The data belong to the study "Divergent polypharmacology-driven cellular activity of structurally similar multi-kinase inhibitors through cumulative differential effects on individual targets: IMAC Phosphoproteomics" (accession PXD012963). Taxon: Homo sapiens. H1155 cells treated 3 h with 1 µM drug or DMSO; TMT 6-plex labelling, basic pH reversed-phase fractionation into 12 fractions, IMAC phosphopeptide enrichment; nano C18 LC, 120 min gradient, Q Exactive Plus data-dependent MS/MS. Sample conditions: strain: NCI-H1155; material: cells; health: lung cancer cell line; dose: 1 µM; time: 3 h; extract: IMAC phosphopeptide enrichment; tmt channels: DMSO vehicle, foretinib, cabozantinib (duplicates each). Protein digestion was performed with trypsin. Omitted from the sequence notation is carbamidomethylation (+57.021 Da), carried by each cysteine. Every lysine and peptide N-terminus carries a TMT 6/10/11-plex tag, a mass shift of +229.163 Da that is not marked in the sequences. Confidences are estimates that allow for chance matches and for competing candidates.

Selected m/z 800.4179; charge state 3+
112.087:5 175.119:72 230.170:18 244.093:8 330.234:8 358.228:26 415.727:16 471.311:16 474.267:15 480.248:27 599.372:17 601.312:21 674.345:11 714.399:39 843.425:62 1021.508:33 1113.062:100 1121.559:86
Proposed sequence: QIQDQLNELEERAEALDR
Estimated confidence: 0.99
Also possible: none found
Formula: C97[13C]4H168N29[15N]O37 | Theoretical neutral mass: 2398.2291 Da | Precursor error: +1.1 ppm | Cleavages seen: 10 of 17 | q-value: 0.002 | Protein match: RNA polymerase-associated protein RTF1 homolog (RTF1, Q92541) | Position in protein: 534-551 | Observed mass: 2398.232 Da
Peak assignments: y(1) (175.119); y(4) (474.267); y(6) (674.345); y(7)^2 (415.727); y(8)^2 (480.248); y(10)^2 (601.312); y(14)^2 (843.425); y(17)^2 (1021.508); b(1) (358.228); b(2) (471.311); b(3) (599.372); b(4) (714.399); b(17)^2 (1113.062); a(1) (330.234); internal-QD (244.093); immonium R-NH3 (112.087); whole tag (230.170)